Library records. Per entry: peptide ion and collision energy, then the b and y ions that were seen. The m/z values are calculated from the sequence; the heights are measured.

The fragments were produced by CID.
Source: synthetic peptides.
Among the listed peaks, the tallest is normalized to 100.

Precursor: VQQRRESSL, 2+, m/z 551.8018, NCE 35
219.134/10 "y2"
228.134/4 "b2"
296.158/3 "y5++"
306.166/6 "y3"
334.701/9 "b5++"
356.193/3 "b3"
374.209/2 "y6++"
399.222/26 "b6++"
435.209/6 "y4"
438.238/13 "y7++"
442.738/36 "b7++"
486.254/100 "b8++"
502.268/9 "y8++"
512.294/15 "b4"
591.310/8 "y5"
747.411/1 "y6"
875.469/2 "y7"
884.470/13 "b7"
971.502/4 "b8"

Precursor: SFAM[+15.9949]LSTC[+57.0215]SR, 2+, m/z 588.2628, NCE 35
175.119/3 "y1"
235.108/14 "b2"
262.151/10 "y2"
306.145/14 "b3"
362.176/1 "y6++"
422.182/22 "y3"
435.694/11 "y7++"
453.180/32 "b4"
471.213/78 "y8++"
523.229/46 "y4"
544.747/6 "y9++"
566.264/56 "b5"
610.261/100 "y5"
653.296/17 "b6"
723.345/57 "y6"
754.344/6 "b7"
870.381/29 "y7"
914.375/6 "b8"
941.418/33 "y8"
1001.407/4 "b9"
1088.486/1 "y9"

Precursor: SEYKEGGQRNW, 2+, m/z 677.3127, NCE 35
205.097/1 "y1"
217.082/4 "b2"
319.140/2 "y2"
319.145/2 "b5++"
376.167/1 "b7++"
380.145/5 "b3"
440.196/1 "b8++"
475.241/7 "y3"
487.744/19 "y8++"
508.240/3 "b4"
518.246/3 "b9++"
569.275/100 "y9++"
575.268/18 "b10++"
603.300/3 "y4"
633.797/2 "y10++"
637.283/20 "b5"
660.321/15 "y5"
694.304/2 "b6"
717.343/53 "y6"
751.326/1 "b7"
846.385/57 "y7"
879.384/2 "b8"
974.480/10 "y8"
1035.485/4 "b9"
1137.544/4 "y9"
1149.528/1 "b10"

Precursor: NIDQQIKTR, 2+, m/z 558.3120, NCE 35
175.119/6 "y1"
228.134/16 "b2"
259.176/2 "y4++"
276.167/22 "y2"
323.206/1 "y5++"
343.161/9 "b3"
387.235/20 "y6++"
404.262/30 "y3"
420.732/1 "b7++"
444.749/81 "y7++"
471.220/4 "b4"
471.256/4 "b8++"
501.291/34 "y8++"
517.346/24 "y4"
599.278/10 "b5"
645.404/23 "y5"
712.362/13 "b6"
773.463/41 "y6"
840.457/2 "b7"
888.490/100 "y7"
941.505/7 "b8"
1001.574/1 "y8"

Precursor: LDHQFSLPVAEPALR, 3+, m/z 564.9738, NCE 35
175.119/1 "y1"
183.592/1 "b3++"
228.650/2 "y4++"
229.118/1 "b2"
288.203/1 "y2"
293.171/1 "y5++"
328.690/1 "y6++"
359.240/1 "y3"
364.672/1 "b6++"
366.177/1 "b3"
378.224/1 "y7++"
421.214/6 "b7++"
426.751/100 "y8++"
456.293/24 "y4"
469.740/7 "b8++"
483.293/2 "y9++"
494.236/1 "b4"
519.274/17 "b9++"
526.809/1 "y10++"
554.793/13 "b10++"
585.336/12 "y5"
600.343/1 "y11++"
619.314/17 "b11++"
641.304/1 "b5"
656.373/21 "y6"
664.372/1 "y12++"
667.841/1 "b12++"
728.336/3 "b6"
732.902/1 "y13++"
755.441/5 "y7"
759.901/1 "b14++"
790.415/1 "y14++"
841.420/36 "b7"
852.494/10 "y8"
938.473/1 "b8"
965.578/1 "y9"
1037.542/2 "b9"
1052.610/1 "y10"
1108.579/1 "b10"
1237.621/1 "b11"